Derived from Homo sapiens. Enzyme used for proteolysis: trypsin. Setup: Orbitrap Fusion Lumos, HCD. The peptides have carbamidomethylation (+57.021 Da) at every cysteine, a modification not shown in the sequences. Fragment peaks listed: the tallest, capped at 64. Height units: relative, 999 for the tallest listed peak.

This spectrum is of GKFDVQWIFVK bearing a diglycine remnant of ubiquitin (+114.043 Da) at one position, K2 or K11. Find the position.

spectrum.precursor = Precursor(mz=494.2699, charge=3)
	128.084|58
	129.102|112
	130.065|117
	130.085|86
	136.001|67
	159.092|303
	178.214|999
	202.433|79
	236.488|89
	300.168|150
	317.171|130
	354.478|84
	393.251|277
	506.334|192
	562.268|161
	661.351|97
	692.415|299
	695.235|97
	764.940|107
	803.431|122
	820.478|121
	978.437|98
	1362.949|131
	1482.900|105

K2 bears the modification, and the peptide is GK[GG]FDVQWIFVK. Fits K2, not K11: y3 at 393.251, y4 at 506.334 and y5 at 692.415.

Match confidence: 0.99
Fragment ions: y1-H2O 129.102; y1-NH3 130.085; imm. W 159.092; b2 300.168; y3 393.251; y4 506.334; b4 562.268; y5 692.415; y6 820.478